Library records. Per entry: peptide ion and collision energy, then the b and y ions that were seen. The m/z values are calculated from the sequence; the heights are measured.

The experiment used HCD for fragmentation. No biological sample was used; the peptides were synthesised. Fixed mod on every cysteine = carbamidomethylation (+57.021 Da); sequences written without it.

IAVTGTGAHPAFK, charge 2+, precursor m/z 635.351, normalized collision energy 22
(185.13,500) "b2"
(284.20,333) "b3"
(385.24,166) "b4"
(462.27,500) "y4"
(493.76,333) "y10++"
(543.29,999) "y11++"
(578.81,333) "y12++"
(727.39,333) "y7"
(808.43,333) "b9"
(828.44,166) "y8"
(885.46,500) "y9"
(986.51,666) "y10"
(1085.57,166) "y11"

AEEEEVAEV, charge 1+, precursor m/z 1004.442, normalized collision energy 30
(201.09,999) "b2"
(330.13,749) "b3"
(459.17,679) "b4"
(588.21,859) "b5"
(687.28,380) "b6"
(758.32,240) "b7"

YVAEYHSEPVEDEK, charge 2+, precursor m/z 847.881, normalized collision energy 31
(147.11,310) "y1"
(263.14,769) "b2"
(276.16,719) "y2"
(334.18,430) "b3"
(391.18,340) "y3"
(463.22,240) "b4"
(520.22,330) "y4"
(535.24,410) "y9++"
(616.78,160) "y10++"
(716.35,999) "y6"
(716.82,839) "y12++"
(763.34,350) "b6"
(766.35,130) "y13++"
(845.39,250) "y7"
(932.42,869) "y8"
(979.42,390) "b8"
(1069.48,919) "y9"
(1175.54,210) "b10"
(1232.54,370) "y10"
(1304.58,140) "b11"
(1361.59,140) "y11"
(1419.61,300) "b12"
(1432.62,400) "y12"

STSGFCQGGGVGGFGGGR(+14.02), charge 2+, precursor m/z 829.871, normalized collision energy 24
(189.09,40) "b2"
(189.13,50) "y1"
(246.16,50) "y2"
(303.18,80) "y3"
(333.14,60) "b4"
(360.20,330) "y4"
(480.21,160) "b5"
(507.27,110) "y5"
(564.29,230) "y6"
(590.27,290) "y13++"
(621.31,979) "y7"
(640.24,90) "b6"
(663.80,180) "y14++"
(692.31,270) "y15++"
(720.38,150) "y8"
(735.83,819) "y16++"
(768.30,170) "b7"
(777.40,300) "y9"
(786.35,60) "y17++"
(825.32,70) "b8"
(834.42,370) "y10"
(882.34,60) "b9"
(891.44,999) "y11"
(939.36,50) "b10"
(1019.50,450) "y12"
(1038.43,210) "b11"
(1095.45,60) "b12"
(1152.47,20) "b13"
(1179.53,589) "y13"
(1299.54,70) "b14"
(1326.60,50) "y14"
(1356.56,30) "b15"
(1383.62,40) "y15"
(1470.65,50) "y16"

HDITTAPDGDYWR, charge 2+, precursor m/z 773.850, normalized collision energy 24
(253.09,769) "b2"
(366.18,480) "b3"
(467.22,170) "b4"
(524.26,160) "y3"
(568.27,200) "b5"
(639.31,430) "b6"
(696.31,320) "y5"
(851.39,190) "b8"
(908.39,999) "y7"
(979.43,430) "y8"
(1023.44,120) "b10"
(1080.47,480) "y9"
(1181.52,569) "y10"
(1294.61,330) "y11"
(1409.63,290) "y12"

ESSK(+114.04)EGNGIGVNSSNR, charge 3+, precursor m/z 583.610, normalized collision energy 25
(217.08,20) "b2"
(289.14,40) "y5++"
(338.67,20) "y6++"
(367.18,20) "y7++"
(376.19,50) "y3"
(423.73,30) "y8++"
(452.24,20) "y9++"
(463.23,150) "y4"
(508.74,20) "b9++"
(537.25,20) "b10++"
(546.25,10) "b4"
(577.27,579) "y5"
(602.29,10) "y12++"
(676.34,80) "y6"
(687.32,10) "b13++"
(723.36,10) "y13++"
(733.36,999) "y7"
(766.87,70) "y14++"
(903.38,90) "b8"
(1016.46,40) "b9"
(1073.49,40) "b10"

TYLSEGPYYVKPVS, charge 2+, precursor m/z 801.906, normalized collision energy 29
(265.12,999) "b2"
(302.17,500) "y3"
(378.20,220) "b3"
(430.27,599) "y4"
(465.23,70) "b4"
(476.76,40) "y8++"
(529.33,120) "y5"
(692.40,150) "y6"
(952.51,250) "y8"
(1009.54,390) "y9"
(1138.58,160) "y10"
(1173.55,40) "b10"
(1225.61,410) "y11"
(1338.69,210) "y12"

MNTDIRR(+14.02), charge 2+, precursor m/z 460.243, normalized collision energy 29
(189.13,999) "y1"
(246.09,510) "b2"
(287.18,163) "y4++"
(337.70,265) "y5++"
(347.14,41) "b3"
(394.72,571) "y6++"
(458.32,285) "y3"
(462.17,204) "b4"
(573.35,143) "y4"
(674.39,204) "y5"
(731.35,428) "b6"
(788.44,143) "y6"